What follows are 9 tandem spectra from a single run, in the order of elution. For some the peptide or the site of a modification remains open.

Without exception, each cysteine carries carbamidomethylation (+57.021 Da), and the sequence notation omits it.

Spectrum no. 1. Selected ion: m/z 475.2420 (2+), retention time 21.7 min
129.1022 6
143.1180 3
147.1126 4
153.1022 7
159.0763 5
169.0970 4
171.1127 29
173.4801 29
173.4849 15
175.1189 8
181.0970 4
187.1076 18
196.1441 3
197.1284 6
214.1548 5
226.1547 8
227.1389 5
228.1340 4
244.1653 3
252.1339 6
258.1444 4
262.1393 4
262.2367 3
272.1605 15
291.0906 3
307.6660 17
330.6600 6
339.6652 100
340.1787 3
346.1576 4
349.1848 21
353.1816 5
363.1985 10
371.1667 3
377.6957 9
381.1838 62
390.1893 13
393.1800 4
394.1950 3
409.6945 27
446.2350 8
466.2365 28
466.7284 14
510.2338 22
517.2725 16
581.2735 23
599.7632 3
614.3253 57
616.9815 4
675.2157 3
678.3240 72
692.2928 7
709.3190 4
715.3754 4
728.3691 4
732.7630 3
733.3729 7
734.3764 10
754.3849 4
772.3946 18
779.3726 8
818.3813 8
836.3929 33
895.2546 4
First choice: IGTPAM[Oxidation]TSR [confident]
Modifications: oxidation on M6
Share of listed intensity explained: 73%
Precursor neutral mass: 948.469 Da
Peak annotations:
129.1022 6 ?
143.1180 3 a(2)
147.1126 4 ?
153.1022 7 b(2)-H2O
159.0763 5 internal-GT
169.0970 4 internal-PA
171.1127 29 b(2)
173.4801 29 ?
173.4849 15 ?
175.1189 8 y(1)
181.0970 4 ?
187.1076 18 ?
196.1441 3 ?
197.1284 6 ?
214.1548 5 ?
226.1547 8 ?
227.1389 5 ?
228.1340 4 ?
244.1653 3 a(3)
252.1339 6 ?
258.1444 4 ?
262.1393 4 ?
262.2367 3 ?
272.1605 15 b(3)
291.0906 3 ?
307.6660 17 y(6)-CH4SO(2+)
330.6600 6 y(6)-H2O(2+)
339.6652 100 y(6)(2+)
340.1787 3 ?
346.1576 4 ?
349.1848 21 ?
353.1816 5 ?
363.1985 10 y(3)
371.1667 3 ?
377.6957 9 ?
381.1838 62 y(7)-H2O(2+)
390.1893 13 y(7)(2+)
393.1800 4 ?
394.1950 3 ?
409.6945 27 y(8)-H2O(2+)
446.2350 8 y(4)-CH4SO
466.2365 28 prec-H2O(2+)
466.7284 14 prec-NH3(2+)
510.2338 22 y(4)
517.2725 16 y(5)-CH4SO
581.2735 23 y(5)
599.7632 3 ?
614.3253 57 y(6)-CH4SO
616.9815 4 ?
675.2157 3 ?
678.3240 72 y(6)
692.2928 7 ?
709.3190 4 ?
715.3754 4 y(7)-CH4SO
728.3691 4 ?
732.7630 3 ?
733.3729 7 ?
734.3764 10 ?
754.3849 4 ?
772.3946 18 y(8)-CH4SO
779.3726 8 y(7)
818.3813 8 y(8)-H2O
836.3929 33 y(8)
895.2546 4 ?

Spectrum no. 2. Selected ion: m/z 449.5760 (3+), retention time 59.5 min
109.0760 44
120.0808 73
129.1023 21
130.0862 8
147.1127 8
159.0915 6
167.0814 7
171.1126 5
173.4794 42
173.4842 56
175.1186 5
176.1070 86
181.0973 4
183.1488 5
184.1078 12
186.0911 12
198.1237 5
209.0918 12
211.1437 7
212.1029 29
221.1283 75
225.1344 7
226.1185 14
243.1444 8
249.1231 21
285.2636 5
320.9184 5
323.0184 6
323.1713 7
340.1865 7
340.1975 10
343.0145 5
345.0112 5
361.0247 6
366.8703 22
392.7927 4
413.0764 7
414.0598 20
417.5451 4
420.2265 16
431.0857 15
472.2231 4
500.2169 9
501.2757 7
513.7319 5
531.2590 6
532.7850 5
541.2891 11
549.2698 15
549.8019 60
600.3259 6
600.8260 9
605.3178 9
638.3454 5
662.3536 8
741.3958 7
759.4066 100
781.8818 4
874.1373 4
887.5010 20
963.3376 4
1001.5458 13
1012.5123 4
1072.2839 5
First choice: FTPNKPLECLK [confident]
Modifications: only the fixed ones
Share of listed intensity explained: 57%
Precursor neutral mass: 1345.706 Da
Peak annotations:
109.0760 44 ?
120.0808 73 F immonium
129.1023 21 y(1)-H2O
130.0862 8 y(1)-NH3
147.1127 8 y(1)
159.0915 6 ?
167.0814 7 ?
171.1126 5 ?
173.4794 42 ?
173.4842 56 ?
175.1186 5 ?
176.1070 86 ?
181.0973 4 ?
183.1488 5 internal-PL-CO
184.1078 12 internal-PN-CO
186.0911 12 ?
198.1237 5 ?
209.0918 12 ?
211.1437 7 internal-PL
212.1029 29 internal-PN
221.1283 75 a(2)
225.1344 7 ?
226.1185 14 ?
243.1444 8 internal-NK
249.1231 21 b(2)
285.2636 5 ?
320.9184 5 ?
323.0184 6 ?
323.1713 7 ?
340.1865 7 internal-PLE
340.1975 10 internal-PNK
343.0145 5 ?
345.0112 5 ?
361.0247 6 ?
366.8703 22 y(9)(3+)
392.7927 4 ?
413.0764 7 ?
414.0598 20 ?
417.5451 4 ?
420.2265 16 y(3)
431.0857 15 ?
472.2231 4 ?
500.2169 9 internal-PLEC
501.2757 7 y(8)(2+)
513.7319 5 ?
531.2590 6 y(4)-H2O
532.7850 5 ?
541.2891 11 y(9)-NH3(2+)
549.2698 15 y(4)
549.8019 60 y(9)(2+)
600.3259 6 y(10)(2+)
600.8260 9 y(10)(2+)+i
605.3178 9 ?
638.3454 5 ?
662.3536 8 y(5)
741.3958 7 y(6)-H2O
759.4066 100 y(6)
781.8818 4 ?
874.1373 4 ?
887.5010 20 y(7)
963.3376 4 ?
1001.5458 13 y(8)
1012.5123 4 ?
1072.2839 5 ?

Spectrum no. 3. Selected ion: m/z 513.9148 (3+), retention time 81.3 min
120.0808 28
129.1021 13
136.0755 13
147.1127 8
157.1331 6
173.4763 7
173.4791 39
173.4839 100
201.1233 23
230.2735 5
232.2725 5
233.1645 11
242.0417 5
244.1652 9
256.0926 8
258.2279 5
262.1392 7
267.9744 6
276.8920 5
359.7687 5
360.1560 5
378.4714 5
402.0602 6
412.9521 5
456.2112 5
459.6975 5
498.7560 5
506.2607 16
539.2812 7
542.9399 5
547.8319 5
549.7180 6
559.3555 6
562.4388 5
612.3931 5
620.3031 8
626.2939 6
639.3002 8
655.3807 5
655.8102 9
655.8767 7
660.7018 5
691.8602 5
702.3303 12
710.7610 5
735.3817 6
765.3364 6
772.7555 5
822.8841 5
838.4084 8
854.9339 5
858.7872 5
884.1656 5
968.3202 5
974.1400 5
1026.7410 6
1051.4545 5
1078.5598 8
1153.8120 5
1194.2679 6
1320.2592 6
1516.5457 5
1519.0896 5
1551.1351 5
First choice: KLDDTEFANPFDK [fairly confident]
Modifications: none
Share of listed intensity explained: 17%
Precursor neutral mass: 1538.723 Da
Peak annotations:
120.0808 28 F immonium
129.1021 13 y(1)-H2O
136.0755 13 ?
147.1127 8 y(1)
157.1331 6 ?
173.4763 7 ?
173.4791 39 ?
173.4839 100 ?
201.1233 23 ?
230.2735 5 ?
232.2725 5 ?
233.1645 11 ?
242.0417 5 ?
244.1652 9 ?
256.0926 8 ?
258.2279 5 ?
262.1392 7 y(2)
267.9744 6 ?
276.8920 5 ?
359.7687 5 ?
360.1560 5 ?
378.4714 5 ?
402.0602 6 ?
412.9521 5 ?
456.2112 5 ?
459.6975 5 ?
498.7560 5 ?
506.2607 16 y(4)
539.2812 7 ?
542.9399 5 ?
547.8319 5 ?
549.7180 6 ?
559.3555 6 ?
562.4388 5 ?
612.3931 5 ?
620.3031 8 y(5)
626.2939 6 ?
639.3002 8 ?
655.3807 5 ?
655.8102 9 ?
655.8767 7 ?
660.7018 5 ?
691.8602 5 ?
702.3303 12 b(6)
710.7610 5 ?
735.3817 6 ?
765.3364 6 ?
772.7555 5 ?
822.8841 5 ?
838.4084 8 y(7)
854.9339 5 ?
858.7872 5 ?
884.1656 5 ?
968.3202 5 ?
974.1400 5 ?
1026.7410 6 ?
1051.4545 5 ?
1078.5598 8 ?
1153.8120 5 ?
1194.2679 6 ?
1320.2592 6 ?
1516.5457 5 ?
1519.0896 5 ?
1551.1351 5 ?

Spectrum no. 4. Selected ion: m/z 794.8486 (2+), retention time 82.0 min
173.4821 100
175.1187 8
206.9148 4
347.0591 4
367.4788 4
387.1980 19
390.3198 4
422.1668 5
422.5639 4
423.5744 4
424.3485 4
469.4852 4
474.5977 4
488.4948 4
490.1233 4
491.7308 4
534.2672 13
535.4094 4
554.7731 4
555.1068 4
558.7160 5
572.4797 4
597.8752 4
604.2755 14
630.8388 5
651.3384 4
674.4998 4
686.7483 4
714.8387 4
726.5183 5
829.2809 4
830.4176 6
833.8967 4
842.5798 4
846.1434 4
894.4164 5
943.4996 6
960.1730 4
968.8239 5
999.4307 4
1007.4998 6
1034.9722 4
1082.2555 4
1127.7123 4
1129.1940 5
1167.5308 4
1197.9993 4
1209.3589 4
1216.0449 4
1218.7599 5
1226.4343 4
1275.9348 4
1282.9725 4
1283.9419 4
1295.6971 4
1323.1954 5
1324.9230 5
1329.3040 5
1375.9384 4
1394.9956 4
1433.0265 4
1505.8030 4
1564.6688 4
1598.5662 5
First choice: GSNYCLM[Oxidation]NVFPDR [fairly confident]
Modifications: oxidation on M7
Share of listed intensity explained: 18%
Precursor neutral mass: 1587.683 Da
Peak annotations:
173.4821 100 ?
175.1187 8 y(1)
206.9148 4 ?
347.0591 4 ?
367.4788 4 ?
387.1980 19 y(3)
390.3198 4 ?
422.1668 5 b(4)
422.5639 4 ?
423.5744 4 ?
424.3485 4 ?
469.4852 4 ?
474.5977 4 ?
488.4948 4 ?
490.1233 4 ?
491.7308 4 ?
534.2672 13 y(4)
535.4094 4 ?
554.7731 4 ?
555.1068 4 ?
558.7160 5 ?
572.4797 4 ?
597.8752 4 ?
604.2755 14 ?
630.8388 5 ?
651.3384 4 ?
674.4998 4 ?
686.7483 4 ?
714.8387 4 ?
726.5183 5 ?
829.2809 4 ?
830.4176 6 y(7)-CH4SO
833.8967 4 ?
842.5798 4 ?
846.1434 4 ?
894.4164 5 y(7)
943.4996 6 y(8)-CH4SO
960.1730 4 ?
968.8239 5 ?
999.4307 4 ?
1007.4998 6 y(8)
1034.9722 4 ?
1082.2555 4 ?
1127.7123 4 ?
1129.1940 5 ?
1167.5308 4 y(9)
1197.9993 4 ?
1209.3589 4 ?
1216.0449 4 ?
1218.7599 5 ?
1226.4343 4 ?
1275.9348 4 ?
1282.9725 4 ?
1283.9419 4 ?
1295.6971 4 ?
1323.1954 5 ?
1324.9230 5 ?
1329.3040 5 ?
1375.9384 4 ?
1394.9956 4 ?
1433.0265 4 ?
1505.8030 4 ?
1564.6688 4 ?
1598.5662 5 ?

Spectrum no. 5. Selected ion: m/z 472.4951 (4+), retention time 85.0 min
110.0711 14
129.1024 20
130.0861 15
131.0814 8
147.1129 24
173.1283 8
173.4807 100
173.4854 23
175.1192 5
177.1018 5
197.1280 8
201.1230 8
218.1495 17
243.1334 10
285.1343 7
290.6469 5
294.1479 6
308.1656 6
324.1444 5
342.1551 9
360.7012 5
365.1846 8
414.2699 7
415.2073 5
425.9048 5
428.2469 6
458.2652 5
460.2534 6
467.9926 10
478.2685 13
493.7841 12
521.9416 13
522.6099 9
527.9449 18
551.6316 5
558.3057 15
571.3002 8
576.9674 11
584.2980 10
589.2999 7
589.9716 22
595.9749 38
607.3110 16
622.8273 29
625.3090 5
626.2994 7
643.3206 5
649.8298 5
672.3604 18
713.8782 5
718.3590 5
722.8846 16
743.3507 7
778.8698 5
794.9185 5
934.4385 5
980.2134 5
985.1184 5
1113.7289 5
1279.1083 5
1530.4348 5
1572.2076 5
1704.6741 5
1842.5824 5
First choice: TGFHTVEEALRDEALAK [confident]
Modifications: none
Share of listed intensity explained: 44%
Precursor neutral mass: 1885.951 Da
Peak annotations:
110.0711 14 H immonium
129.1024 20 y(1)-H2O
130.0861 15 y(1)-NH3
131.0814 8 a(2)
147.1129 24 y(1)
173.1283 8 ?
173.4807 100 ?
173.4854 23 ?
175.1192 5 ?
177.1018 5 ?
197.1280 8 ?
201.1230 8 y(2)-NH3
218.1495 17 y(2)
243.1334 10 ?
285.1343 7 ?
290.6469 5 ?
294.1479 6 ?
308.1656 6 ?
324.1444 5 ?
342.1551 9 internal-GFH
360.7012 5 ?
365.1846 8 ?
414.2699 7 ?
415.2073 5 ?
425.9048 5 ?
428.2469 6 ?
458.2652 5 y(8)(2+)
460.2534 6 ?
467.9926 10 prec-H2O(4+)
478.2685 13 ?
493.7841 12 y(9)(2+)
521.9416 13 ?
522.6099 9 ?
527.9449 18 y(14)(3+)
551.6316 5 ?
558.3057 15 y(10)(2+)
571.3002 8 ?
576.9674 11 y(15)(3+)
584.2980 10 ?
589.2999 7 ?
589.9716 22 ?
595.9749 38 y(16)(3+)
607.3110 16 ?
622.8273 29 y(11)(2+)
625.3090 5 b(6)-H2O
626.2994 7 ?
643.3206 5 b(6)
649.8298 5 ?
672.3604 18 y(12)(2+)
713.8782 5 y(13)-H2O(2+)
718.3590 5 ?
722.8846 16 y(13)(2+)
743.3507 7 b(13)(2+)
778.8698 5 b(14)(2+)
794.9185 5 ?
934.4385 5 ?
980.2134 5 ?
985.1184 5 ?
1113.7289 5 ?
1279.1083 5 ?
1530.4348 5 ?
1572.2076 5 ?
1704.6741 5 ?
1842.5824 5 ?

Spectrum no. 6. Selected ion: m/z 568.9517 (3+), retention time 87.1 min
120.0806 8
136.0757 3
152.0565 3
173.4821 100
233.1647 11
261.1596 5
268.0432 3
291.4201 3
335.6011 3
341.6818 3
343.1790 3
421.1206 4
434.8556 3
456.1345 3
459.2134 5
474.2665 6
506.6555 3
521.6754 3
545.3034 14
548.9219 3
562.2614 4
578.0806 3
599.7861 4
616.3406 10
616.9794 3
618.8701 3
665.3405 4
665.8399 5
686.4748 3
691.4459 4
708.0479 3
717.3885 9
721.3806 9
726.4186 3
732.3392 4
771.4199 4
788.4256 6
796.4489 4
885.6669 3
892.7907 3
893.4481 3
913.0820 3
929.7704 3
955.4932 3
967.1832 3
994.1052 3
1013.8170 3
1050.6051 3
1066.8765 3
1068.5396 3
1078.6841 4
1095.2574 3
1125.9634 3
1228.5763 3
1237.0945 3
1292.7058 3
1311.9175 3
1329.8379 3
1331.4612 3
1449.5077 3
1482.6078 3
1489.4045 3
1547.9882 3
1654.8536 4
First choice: ICEMVVNAATAAVAER [fairly confident]
Modifications: only the fixed ones
Share of listed intensity explained: 15%
Precursor neutral mass: 1703.833 Da
Peak annotations:
120.0806 8 ?
136.0757 3 ?
152.0565 3 ?
173.4821 100 ?
233.1647 11 ?
261.1596 5 ?
268.0432 3 ?
291.4201 3 ?
335.6011 3 ?
341.6818 3 ?
343.1790 3 ?
421.1206 4 ?
434.8556 3 ?
456.1345 3 ?
459.2134 5 ?
474.2665 6 y(4)
506.6555 3 ?
521.6754 3 ?
545.3034 14 y(5)
548.9219 3 ?
562.2614 4 ?
578.0806 3 ?
599.7861 4 ?
616.3406 10 y(6)
616.9794 3 ?
618.8701 3 ?
665.3405 4 ?
665.8399 5 ?
686.4748 3 ?
691.4459 4 ?
708.0479 3 ?
717.3885 9 y(7)
721.3806 9 ?
726.4186 3 ?
732.3392 4 b(6)
771.4199 4 ?
788.4256 6 y(8)
796.4489 4 ?
885.6669 3 ?
892.7907 3 ?
893.4481 3 ?
913.0820 3 ?
929.7704 3 ?
955.4932 3 y(10)-H2O
967.1832 3 ?
994.1052 3 ?
1013.8170 3 ?
1050.6051 3 ?
1066.8765 3 ?
1068.5396 3 ?
1078.6841 4 ?
1095.2574 3 ?
1125.9634 3 ?
1228.5763 3 ?
1237.0945 3 ?
1292.7058 3 ?
1311.9175 3 ?
1329.8379 3 ?
1331.4612 3 ?
1449.5077 3 ?
1482.6078 3 ?
1489.4045 3 ?
1547.9882 3 ?
1654.8536 4 ?

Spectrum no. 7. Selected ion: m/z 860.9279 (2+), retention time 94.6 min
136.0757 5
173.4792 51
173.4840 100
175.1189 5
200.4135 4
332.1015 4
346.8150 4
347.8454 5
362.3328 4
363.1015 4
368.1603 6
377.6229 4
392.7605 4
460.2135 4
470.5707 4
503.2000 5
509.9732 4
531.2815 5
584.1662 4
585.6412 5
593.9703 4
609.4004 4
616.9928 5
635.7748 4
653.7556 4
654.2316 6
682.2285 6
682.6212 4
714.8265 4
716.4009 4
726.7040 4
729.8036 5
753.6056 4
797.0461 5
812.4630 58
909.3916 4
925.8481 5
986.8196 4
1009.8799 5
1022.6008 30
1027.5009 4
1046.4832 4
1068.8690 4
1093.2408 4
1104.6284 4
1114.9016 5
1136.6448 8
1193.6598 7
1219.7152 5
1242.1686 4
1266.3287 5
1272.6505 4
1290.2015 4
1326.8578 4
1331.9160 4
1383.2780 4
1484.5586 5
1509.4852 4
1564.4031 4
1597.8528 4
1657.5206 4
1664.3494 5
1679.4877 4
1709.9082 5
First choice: FYGCGNPIPAGIEGLR [fairly confident]
Modifications: only the fixed ones
Share of listed intensity explained: 26%
Precursor neutral mass: 1719.841 Da
Peak annotations:
136.0757 5 Y immonium
173.4792 51 ?
173.4840 100 ?
175.1189 5 y(1)
200.4135 4 ?
332.1015 4 internal-CGN
346.8150 4 ?
347.8454 5 ?
362.3328 4 ?
363.1015 4 ?
368.1603 6 b(3)
377.6229 4 ?
392.7605 4 ?
460.2135 4 ?
470.5707 4 ?
503.2000 5 ?
509.9732 4 ?
531.2815 5 ?
584.1662 4 ?
585.6412 5 ?
593.9703 4 ?
609.4004 4 ?
616.9928 5 ?
635.7748 4 ?
653.7556 4 ?
654.2316 6 ?
682.2285 6 b(6)-NH3
682.6212 4 ?
714.8265 4 ?
716.4009 4 ?
726.7040 4 ?
729.8036 5 ?
753.6056 4 ?
797.0461 5 ?
812.4630 58 y(8)
909.3916 4 b(8)
925.8481 5 ?
986.8196 4 ?
1009.8799 5 ?
1022.6008 30 y(10)
1027.5009 4 ?
1046.4832 4 ?
1068.8690 4 ?
1093.2408 4 ?
1104.6284 4 ?
1114.9016 5 ?
1136.6448 8 y(11)
1193.6598 7 y(12)
1219.7152 5 ?
1242.1686 4 ?
1266.3287 5 ?
1272.6505 4 ?
1290.2015 4 ?
1326.8578 4 ?
1331.9160 4 ?
1383.2780 4 ?
1484.5586 5 ?
1509.4852 4 ?
1564.4031 4 ?
1597.8528 4 ?
1657.5206 4 ?
1664.3494 5 ?
1679.4877 4 ?
1709.9082 5 ?

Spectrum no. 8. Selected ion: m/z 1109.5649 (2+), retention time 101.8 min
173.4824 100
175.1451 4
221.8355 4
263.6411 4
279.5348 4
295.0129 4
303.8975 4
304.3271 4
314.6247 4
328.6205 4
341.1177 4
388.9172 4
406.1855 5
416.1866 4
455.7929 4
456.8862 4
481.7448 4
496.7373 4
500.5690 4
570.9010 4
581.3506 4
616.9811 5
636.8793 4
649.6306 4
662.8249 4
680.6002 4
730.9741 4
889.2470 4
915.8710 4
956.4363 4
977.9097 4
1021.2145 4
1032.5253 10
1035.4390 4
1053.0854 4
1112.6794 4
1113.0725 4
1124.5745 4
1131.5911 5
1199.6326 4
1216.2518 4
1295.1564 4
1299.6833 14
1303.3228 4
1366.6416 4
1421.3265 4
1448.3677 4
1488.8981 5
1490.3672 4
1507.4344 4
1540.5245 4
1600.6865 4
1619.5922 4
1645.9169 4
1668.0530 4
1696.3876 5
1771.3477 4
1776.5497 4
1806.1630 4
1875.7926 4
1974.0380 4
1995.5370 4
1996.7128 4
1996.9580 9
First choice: TLSIDEM[Oxidation]LPAVSQGAIGIACR [tentative]
Precursor neutral mass: 2217.115 Da
Peak annotations:
173.4824 100 ?
175.1451 4 ?
221.8355 4 ?
263.6411 4 ?
279.5348 4 ?
295.0129 4 ?
303.8975 4 ?
304.3271 4 ?
314.6247 4 ?
328.6205 4 ?
341.1177 4 ?
388.9172 4 ?
406.1855 5 y(3)
416.1866 4 ?
455.7929 4 ?
456.8862 4 ?
481.7448 4 ?
496.7373 4 ?
500.5690 4 ?
570.9010 4 ?
581.3506 4 ?
616.9811 5 ?
636.8793 4 ?
649.6306 4 ?
662.8249 4 ?
680.6002 4 ?
730.9741 4 ?
889.2470 4 ?
915.8710 4 ?
956.4363 4 ?
977.9097 4 ?
1021.2145 4 ?
1032.5253 10 y(10)
1035.4390 4 ?
1053.0854 4 ?
1112.6794 4 ?
1113.0725 4 ?
1124.5745 4 ?
1131.5911 5 y(11)
1199.6326 4 ?
1216.2518 4 ?
1295.1564 4 ?
1299.6833 14 y(13)
1303.3228 4 ?
1366.6416 4 ?
1421.3265 4 ?
1448.3677 4 ?
1488.8981 5 ?
1490.3672 4 ?
1507.4344 4 ?
1540.5245 4 ?
1600.6865 4 ?
1619.5922 4 ?
1645.9169 4 ?
1668.0530 4 ?
1696.3876 5 ?
1771.3477 4 ?
1776.5497 4 ?
1806.1630 4 ?
1875.7926 4 ?
1974.0380 4 ?
1995.5370 4 ?
1996.7128 4 ?
1996.9580 9 ?

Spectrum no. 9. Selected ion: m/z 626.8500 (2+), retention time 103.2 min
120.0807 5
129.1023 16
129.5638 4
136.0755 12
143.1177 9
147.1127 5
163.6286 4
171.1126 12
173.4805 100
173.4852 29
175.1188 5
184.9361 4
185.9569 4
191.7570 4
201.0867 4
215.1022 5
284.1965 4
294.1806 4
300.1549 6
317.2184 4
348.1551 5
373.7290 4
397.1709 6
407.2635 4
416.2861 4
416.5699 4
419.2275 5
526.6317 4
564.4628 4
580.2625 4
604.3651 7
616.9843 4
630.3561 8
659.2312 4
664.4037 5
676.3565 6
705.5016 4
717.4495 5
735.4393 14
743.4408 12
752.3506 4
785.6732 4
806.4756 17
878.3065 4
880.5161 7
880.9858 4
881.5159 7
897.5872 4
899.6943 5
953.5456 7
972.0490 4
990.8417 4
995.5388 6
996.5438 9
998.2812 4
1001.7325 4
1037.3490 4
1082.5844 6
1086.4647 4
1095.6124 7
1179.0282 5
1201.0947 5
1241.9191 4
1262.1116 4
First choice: VAEFAASGLLFK [confident]
Modifications: none
Share of listed intensity explained: 22%
Precursor neutral mass: 1251.685 Da
Peak annotations:
120.0807 5 F immonium
129.1023 16 y(1)-H2O
129.5638 4 ?
136.0755 12 ?
143.1177 9 a(2)
147.1127 5 y(1)
163.6286 4 ?
171.1126 12 b(2)
173.4805 100 ?
173.4852 29 ?
175.1188 5 ?
184.9361 4 ?
185.9569 4 ?
191.7570 4 ?
201.0867 4 ?
215.1022 5 ?
284.1965 4 ?
294.1806 4 y(2)
300.1549 6 b(3)
317.2184 4 ?
348.1551 5 ?
373.7290 4 ?
397.1709 6 ?
407.2635 4 y(3)
416.2861 4 ?
416.5699 4 ?
419.2275 5 ?
526.6317 4 ?
564.4628 4 ?
580.2625 4 ?
604.3651 7 ?
616.9843 4 ?
630.3561 8 ?
659.2312 4 ?
664.4037 5 y(6)
676.3565 6 ?
705.5016 4 ?
717.4495 5 ?
735.4393 14 y(7)
743.4408 12 ?
752.3506 4 ?
785.6732 4 ?
806.4756 17 y(8)
878.3065 4 ?
880.5161 7 ?
880.9858 4 ?
881.5159 7 ?
897.5872 4 ?
899.6943 5 ?
953.5456 7 y(9)
972.0490 4 ?
990.8417 4 ?
995.5388 6 ?
996.5438 9 ?
998.2812 4 ?
1001.7325 4 ?
1037.3490 4 ?
1082.5844 6 y(10)
1086.4647 4 ?
1095.6124 7 ?
1179.0282 5 ?
1201.0947 5 ?
1241.9191 4 ?
1262.1116 4 ?
Probably mixed in: GVVDYLTSVGLK (2+), giving y(3) 317.2184, y(4) 416.2861, y(6) 604.3651, y(7) 717.4495, y(8) 880.5161, y(9) 995.5388

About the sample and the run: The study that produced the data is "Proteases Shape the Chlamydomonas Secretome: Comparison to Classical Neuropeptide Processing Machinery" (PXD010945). Organism of origin: Chlamydomonas reinhardtii. The sample: material: soluble secretome of mating gametes; extract: SDS-PAGE gel slice, tryptic digest. Proteolysis was carried out with trypsin. Instrument: Orbitrap Fusion, HCD.